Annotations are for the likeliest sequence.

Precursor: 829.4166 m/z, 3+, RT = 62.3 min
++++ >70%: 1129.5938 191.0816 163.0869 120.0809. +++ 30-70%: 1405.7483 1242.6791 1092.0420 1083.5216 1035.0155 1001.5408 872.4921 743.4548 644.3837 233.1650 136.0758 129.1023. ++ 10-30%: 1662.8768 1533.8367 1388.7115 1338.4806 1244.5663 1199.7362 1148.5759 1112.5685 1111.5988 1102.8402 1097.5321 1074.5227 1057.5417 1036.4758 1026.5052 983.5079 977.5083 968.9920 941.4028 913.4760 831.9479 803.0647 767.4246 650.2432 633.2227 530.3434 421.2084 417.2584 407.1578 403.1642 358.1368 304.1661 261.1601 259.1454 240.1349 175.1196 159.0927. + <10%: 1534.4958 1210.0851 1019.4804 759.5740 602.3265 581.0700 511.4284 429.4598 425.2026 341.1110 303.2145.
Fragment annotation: 303.21 y2, 417.26 y3, 530.34 y4, 644.38 y5, 743.45 y6, 872.49 y7, 1001.54 y8, 1129.59 y9, 1242.68 y10, 1405.75 y11, 1533.84 y12, 767.42 y12^2, 1662.88 y13, 831.95 y13^2, 913.48 y14^2, 977.51 y15^2, 1035.02 y16^2, 1092.04 y17^2, 1148.58 y18^2, 191.08 b1, 304.17 b2, 1244.57 b9, 129.10 y1-H2O, 1111.60 y9-H2O, 1112.57 y9-NH3, 1388.71 y11-NH3, 968.99 y15-NH3^2, 1083.52 b17-H2O^2, 163.09 a1, 358.14 internal-NDQ, 407.16 internal-DQY, 421.21 internal-YEK, 120.08 imm(F), 136.08 imm(Y)
Possible sequences: {"(+43.01)-FINDQYEKYLQEEVNINRK": "almost certain"}
Mods: carbamylation on the N-terminus | Formula: C110H168N30O36 | Error: +1.7 ppm | Matched intensity: 74% | Bonds covered: 17 of 18 | Species: Homo sapiens

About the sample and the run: Material from Homo sapiens was analysed. Recorded for this sample: clinical group: histologically normal; time: adult; material: natural killer cells; extract: basic reversed-phase peptide fractionation; method: basic reversed-phase fractionation, LTQ Orbitrap Elite; fraction: 04. enzyme=trypsin. The technique used to fragment the peptides was HCD.